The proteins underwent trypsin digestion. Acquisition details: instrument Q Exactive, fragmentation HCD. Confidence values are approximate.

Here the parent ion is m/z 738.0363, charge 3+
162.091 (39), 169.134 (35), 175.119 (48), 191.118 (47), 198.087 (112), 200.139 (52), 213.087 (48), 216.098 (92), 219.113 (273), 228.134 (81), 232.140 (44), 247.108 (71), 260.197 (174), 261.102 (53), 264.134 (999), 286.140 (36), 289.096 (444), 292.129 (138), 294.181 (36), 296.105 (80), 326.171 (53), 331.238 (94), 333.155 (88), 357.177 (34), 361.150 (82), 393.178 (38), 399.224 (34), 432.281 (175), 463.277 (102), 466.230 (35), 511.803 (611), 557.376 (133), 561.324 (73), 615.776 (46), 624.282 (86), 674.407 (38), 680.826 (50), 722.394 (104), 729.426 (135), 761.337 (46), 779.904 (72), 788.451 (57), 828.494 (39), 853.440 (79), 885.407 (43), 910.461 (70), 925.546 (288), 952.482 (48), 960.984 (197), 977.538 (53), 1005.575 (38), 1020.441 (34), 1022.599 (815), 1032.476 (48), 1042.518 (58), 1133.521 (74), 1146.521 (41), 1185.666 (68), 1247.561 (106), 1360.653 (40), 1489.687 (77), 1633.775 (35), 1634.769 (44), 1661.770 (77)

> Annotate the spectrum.
260.197	y2 +IK
331.238	y3 +A
432.281	y4 +T
561.324	y5 +E
674.407	y6 +I
788.451	y7 +N
722.394	y13^2
779.904	y14^2 +D
853.440	y15^2 +F
910.461	y16^2 +N
960.984	y17^2 +T
1042.518	y18^2 +Y
292.129	b2 +(cam)-AY
393.178	b3 +T
952.482	y17-17^2
761.337	b13-17^2
264.134	a2
357.177	int NIE

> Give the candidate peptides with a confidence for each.
(cam)-AYTNFDAERDALNIETAIK, probability 0.85

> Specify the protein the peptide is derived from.
Annexin A2 (ANXA2, P07355), residues 29 to 47 (not unique: other genes encoding it, 1).